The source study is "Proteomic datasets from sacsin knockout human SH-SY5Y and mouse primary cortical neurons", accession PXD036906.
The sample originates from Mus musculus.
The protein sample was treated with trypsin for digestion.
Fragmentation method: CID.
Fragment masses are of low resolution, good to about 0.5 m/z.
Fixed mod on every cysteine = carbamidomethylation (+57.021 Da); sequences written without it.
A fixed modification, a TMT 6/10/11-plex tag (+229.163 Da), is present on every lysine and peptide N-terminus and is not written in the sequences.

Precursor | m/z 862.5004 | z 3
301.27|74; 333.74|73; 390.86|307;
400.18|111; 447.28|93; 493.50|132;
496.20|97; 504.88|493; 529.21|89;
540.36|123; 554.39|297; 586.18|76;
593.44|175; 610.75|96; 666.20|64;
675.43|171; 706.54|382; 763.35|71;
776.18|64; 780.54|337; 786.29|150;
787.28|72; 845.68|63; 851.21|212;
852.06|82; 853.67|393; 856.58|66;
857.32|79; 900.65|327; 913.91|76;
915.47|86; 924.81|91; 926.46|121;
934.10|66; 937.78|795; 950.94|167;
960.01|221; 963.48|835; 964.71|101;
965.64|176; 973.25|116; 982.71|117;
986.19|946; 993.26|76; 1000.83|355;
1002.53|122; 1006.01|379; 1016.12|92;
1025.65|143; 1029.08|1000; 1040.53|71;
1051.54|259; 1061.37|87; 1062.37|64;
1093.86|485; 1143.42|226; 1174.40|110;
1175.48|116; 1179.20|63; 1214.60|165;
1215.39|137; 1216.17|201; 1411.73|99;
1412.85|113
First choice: AVWAEAGFLPEAELLNLRK
Confidence: 99%
Mods: only the fixed ones | Formula: C115[13C]8H195N27[15N]2O31 | Calculated monoisotopic mass: 2584.4783 Da | Precursor error: +0.4 ppm | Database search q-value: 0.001 | Protein: Transketolase (Tkt, P40142) | Species: Mus musculus | Order taken from the database: A4-E5, A6-F8, P10-E11, A12-E13, N16-K19
Fragment assignments:
  301.27 b1
  400.18 b2
  493.50 y6(2+)
  586.18 b3
  593.44 y8(2+)
  706.54 y10(2+)
  763.35 y11(2+)
  786.29 b5
  787.28 b5+i
  900.65 y14(2+)
  913.91 b15(2+)
  1000.83 y16(2+)
  1061.37 b8
  1062.37 b8+i
  1093.86 y17(2+)
  1143.42 y18(2+)
  1411.73 y10